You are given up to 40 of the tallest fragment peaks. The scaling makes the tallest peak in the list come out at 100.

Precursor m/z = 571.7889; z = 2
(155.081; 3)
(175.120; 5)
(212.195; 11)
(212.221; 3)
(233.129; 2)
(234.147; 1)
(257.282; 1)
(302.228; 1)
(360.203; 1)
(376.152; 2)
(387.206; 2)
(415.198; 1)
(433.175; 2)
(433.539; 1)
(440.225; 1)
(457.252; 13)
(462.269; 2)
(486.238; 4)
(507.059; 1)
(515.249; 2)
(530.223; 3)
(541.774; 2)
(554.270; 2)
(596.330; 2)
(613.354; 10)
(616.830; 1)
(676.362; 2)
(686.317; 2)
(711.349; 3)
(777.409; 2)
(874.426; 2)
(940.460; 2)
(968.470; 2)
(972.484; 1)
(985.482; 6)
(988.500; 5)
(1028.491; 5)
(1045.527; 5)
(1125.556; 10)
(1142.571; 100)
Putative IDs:
1. PGPYDRPGAGR 99%
PTMs: none | Error: +0.3 ppm | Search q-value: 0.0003 | Observed mass: 1141.563 Da
Marked peaks: 155.081 b2, 175.120 y1, 360.203 y4, 376.152 int. PYD, 387.206 a4, 415.198 b4, 433.175 int. GPYD, 440.225 y5-NH3, 457.252 y5, 486.238 y9-NH3(2+), 530.223 b5, 596.330 y6-NH3, 613.354 y6, 711.349 y7-NH3, 874.426 y8-NH3, 940.460 a10, 968.470 b10, 988.500 y9, 1028.491 y10-NH3, 1045.527 y10, 1142.571 precursor

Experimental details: This sample is of Homo sapiens origin. Experimental condition: material: cells; extract: streptavidin pull-down of biotinylated proteins. Cleavage enzyme: trypsin. The spectra were recorded on Q Exactive HF. Fragments with a clear isotope pattern were recalculated as singly charged ions.